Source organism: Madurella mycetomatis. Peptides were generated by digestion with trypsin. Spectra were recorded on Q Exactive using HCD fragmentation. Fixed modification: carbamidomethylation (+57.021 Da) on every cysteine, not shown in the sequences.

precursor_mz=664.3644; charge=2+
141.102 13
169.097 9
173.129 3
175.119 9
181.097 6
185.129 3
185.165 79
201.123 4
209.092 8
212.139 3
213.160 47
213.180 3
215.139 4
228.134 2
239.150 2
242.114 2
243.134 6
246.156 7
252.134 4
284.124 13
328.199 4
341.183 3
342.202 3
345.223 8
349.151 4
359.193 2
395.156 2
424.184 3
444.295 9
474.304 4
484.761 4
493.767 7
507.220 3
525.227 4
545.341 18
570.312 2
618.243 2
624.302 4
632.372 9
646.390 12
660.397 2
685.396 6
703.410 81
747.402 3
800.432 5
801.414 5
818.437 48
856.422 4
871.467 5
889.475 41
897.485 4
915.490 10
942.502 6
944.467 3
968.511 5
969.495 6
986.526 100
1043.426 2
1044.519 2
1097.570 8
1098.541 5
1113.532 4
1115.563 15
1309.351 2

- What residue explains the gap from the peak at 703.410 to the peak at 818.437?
  Taking the difference yields 115.027, in agreement with aspartate (D), residue mass 115.027.

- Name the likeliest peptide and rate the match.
  VLEPADGTTVVRA (99%)

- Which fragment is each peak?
  986.526: y10; 703.410: y7; 185.165: a2; 818.437: y8; 213.160: b2; 889.475: y9; 545.341: y5; 1115.563: y11; 141.102: int(PA-CO); 284.124: int(PAD); 646.390: y6; 169.097: int(PA); 444.295: y4; 345.223: y3; 1097.570: y11-H2O; 493.767: y10++; 246.156: y2; 685.396: y7-H2O; 243.134: int(LE); 969.495: y10-NH3; 1098.541: y11-NH3; 871.467: y9-H2O; 800.432: y8-H2O; 968.511: y10-H2O; 801.414: y8-NH3; 215.139: int(LE-CO); 201.123: int(TV); 484.761: y10-H2O++; 328.199: y3-NH3; 173.129: int(TV-CO); 342.202: b3; 359.193: int(GTTV)

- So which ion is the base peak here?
  The m/z 986.526 peak is y10, meaning the last 10 residues (PADGTTVVRA), charge 1+.

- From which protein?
  Homoserine kinase (MMYC01_202245, A0A175WAF1), residues 358 to 370.